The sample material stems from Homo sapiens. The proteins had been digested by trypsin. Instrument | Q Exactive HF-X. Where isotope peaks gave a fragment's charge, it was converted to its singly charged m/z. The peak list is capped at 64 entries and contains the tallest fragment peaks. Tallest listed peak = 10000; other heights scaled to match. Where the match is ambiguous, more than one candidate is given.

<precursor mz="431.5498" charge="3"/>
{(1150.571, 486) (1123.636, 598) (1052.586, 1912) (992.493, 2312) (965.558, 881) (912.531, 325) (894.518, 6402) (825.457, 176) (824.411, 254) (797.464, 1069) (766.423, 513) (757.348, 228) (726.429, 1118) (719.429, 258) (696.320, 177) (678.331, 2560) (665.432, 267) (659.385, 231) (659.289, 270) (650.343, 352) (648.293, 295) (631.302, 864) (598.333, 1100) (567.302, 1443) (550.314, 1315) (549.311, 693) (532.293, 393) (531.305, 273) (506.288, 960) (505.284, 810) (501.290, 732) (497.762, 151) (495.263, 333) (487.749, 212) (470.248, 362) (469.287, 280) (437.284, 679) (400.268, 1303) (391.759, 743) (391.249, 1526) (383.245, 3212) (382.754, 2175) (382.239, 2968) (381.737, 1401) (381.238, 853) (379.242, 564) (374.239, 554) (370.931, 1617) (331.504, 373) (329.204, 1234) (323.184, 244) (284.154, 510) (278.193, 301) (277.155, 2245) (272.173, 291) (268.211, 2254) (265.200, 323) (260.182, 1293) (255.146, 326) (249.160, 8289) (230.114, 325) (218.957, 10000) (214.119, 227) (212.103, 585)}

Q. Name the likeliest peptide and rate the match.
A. {"AASAPAKES[+79.9663]PRK": "99%"}

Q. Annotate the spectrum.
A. 400.268 y3 +PRK; 696.320 y5 +ES[+79.9663]; 824.411 y6 +K; 992.493 y8 +PA; 1150.571 y10 +SA; 230.114 b3 +AAS; 383.245 y3-NH3; 469.287 y4-H3PO4; 598.333 y5-H3PO4; 726.429 y6-H3PO4; 797.464 y7-H3PO4; 894.518 y8-H3PO4; 487.749 y8-H2O²⁺; 965.558 y9-H3PO4; 1052.586 y10-H3PO4; 1123.636 y11-H3PO4; 212.103 b3-H2O

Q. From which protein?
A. Treacle protein (TCOF1, Q13428), residues 373 to 384.

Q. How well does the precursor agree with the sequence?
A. Theory gives m/z 431.5501; the error is then -0.8 ppm.

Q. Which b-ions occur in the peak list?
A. b3.